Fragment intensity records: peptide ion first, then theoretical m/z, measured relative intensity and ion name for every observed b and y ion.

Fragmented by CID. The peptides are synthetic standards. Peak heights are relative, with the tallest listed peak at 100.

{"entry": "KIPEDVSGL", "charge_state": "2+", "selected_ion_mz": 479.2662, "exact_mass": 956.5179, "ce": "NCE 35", "mz": [189.1234, 242.1863, 276.1554, 292.1579, 339.2391, 375.2238, 385.2082, 413.7189, 468.2816, 490.2508, 583.3086, 619.2933, 682.3770, 716.3461, 769.4091, 826.4305, 829.4302], "intensity": [7, 38, 14, 1, 1, 4, 1, 9, 6, 3, 5, 2, 23, 100, 16, 12, 1], "annotation": ["y2+", "b2+", "y3+", "b5++", "b3+", "y4+", "b7++", "b8++", "b4+", "y5+", "b5+", "y6+", "b6+", "y7+", "b7+", "b8+", "y8+"]}

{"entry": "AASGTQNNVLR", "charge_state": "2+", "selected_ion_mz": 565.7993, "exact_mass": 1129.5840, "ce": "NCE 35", "mz": [175.1190, 230.1135, 287.1350, 288.2030, 308.1823, 372.2116, 387.2714, 388.1827, 422.7354, 494.7621, 501.3144, 516.2413, 615.3573, 630.2842, 743.4158, 744.3271, 843.3955, 844.4636, 901.4850, 956.4796, 988.5170, 1059.5542], "intensity": [8, 4, 2, 25, 1, 2, 10, 7, 5, 100, 12, 6, 28, 3, 28, 12, 9, 15, 17, 10, 11, 1], "annotation": ["y1+", "b3+", "b4+", "y2+", "y5++", "y6++", "y3+", "b5+", "y7++", "y9++", "y4+", "b6+", "y5+", "b7+", "y6+", "b8+", "b9+", "y7+", "y8+", "b10+", "y9+", "y10+"]}

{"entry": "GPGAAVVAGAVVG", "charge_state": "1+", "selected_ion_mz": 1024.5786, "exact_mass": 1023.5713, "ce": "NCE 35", "mz": [345.2133, 354.1772, 402.2347, 453.2456, 473.2718, 552.3140, 572.3402, 623.3511, 671.4086, 680.3726, 742.4457, 751.4097, 850.4781, 870.5043, 949.5466, 967.5571], "intensity": [1, 1, 1, 4, 1, 10, 2, 9, 1, 5, 1, 30, 85, 1, 100, 1], "annotation": ["y4+", "b5+", "y5+", "b6+", "y6+", "b7+", "y7+", "b8+", "y8+", "b9+", "y9+", "b10+", "b11+", "y11+", "b12+", "y12+"]}

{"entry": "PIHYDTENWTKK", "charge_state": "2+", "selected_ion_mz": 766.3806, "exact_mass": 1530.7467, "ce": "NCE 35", "mz": [275.2078, 348.2030, 364.1741, 376.2554, 403.2138, 453.7376, 511.2511, 511.2664, 562.3348, 592.7828, 626.2933, 629.2804, 661.3122, 676.3777, 693.3279, 717.8542, 727.3409, 805.4203, 856.3835, 906.4680, 970.4265, 1021.4949, 1156.5059, 1184.5582, 1257.5535, 1321.6172, 1385.6484, 1434.7012], "intensity": [1, 8, 1, 3, 1, 1, 4, 4, 3, 2, 11, 1, 100, 6, 3, 9, 2, 2, 5, 17, 4, 24, 6, 29, 9, 8, 4, 1], "annotation": ["y2+", "b3+", "b6++", "y3+", "y6++", "y7++", "y8++", "b4+", "y4+", "y9++", "b5+", "b10++", "y10++", "y5+", "b11++", "y11++", "b6+", "y6+", "b7+", "y7+", "b8+", "y8+", "b9+", "y9+", "b10+", "y10+", "b11+", "y11+"]}

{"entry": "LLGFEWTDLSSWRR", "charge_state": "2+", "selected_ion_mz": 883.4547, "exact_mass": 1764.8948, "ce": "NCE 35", "mz": [284.1969, 331.2201, 431.2653, 460.2408, 510.7647, 517.2994, 560.3079, 603.8044, 668.3256, 691.3634, 741.8599, 746.3872, 770.3706, 796.3988, 804.4475, 826.9126, 847.4349, 919.4744, 962.4618, 1020.5221, 1075.5459, 1162.5779, 1206.6014, 1249.6100, 1335.6440, 1435.6892, 1482.7124, 1539.7339, 1591.7904], "intensity": [1, 1, 2, 2, 2, 3, 5, 33, 5, 5, 7, 11, 27, 6, 100, 11, 13, 4, 36, 6, 3, 3, 5, 1, 3, 1, 1, 1, 13], "annotation": ["b3+", "y2+", "b4+", "y7++", "y8++", "y3+", "b5+", "y9++", "y10++", "y5+", "y11++", "b6+", "y12++", "b13++", "y6+", "y13++", "b7+", "y7+", "b8+", "y8+", "b9+", "b10+", "y9+", "b11+", "y10+", "b12+", "y11+", "y12+", "b13+"]}

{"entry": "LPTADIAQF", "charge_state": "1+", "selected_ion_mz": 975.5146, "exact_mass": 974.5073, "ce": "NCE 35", "mz": [294.1448, 312.1918, 365.1819, 383.2289, 478.2660, 498.2558, 593.2930, 611.3399, 664.3301, 682.3770, 765.3777, 810.4356, 862.4305], "intensity": [3, 2, 6, 5, 3, 42, 24, 57, 25, 55, 5, 100, 10], "annotation": ["y2+", "b3+", "y3+", "b4+", "y4+", "b5+", "y5+", "b6+", "y6+", "b7+", "y7+", "b8+", "y8+"]}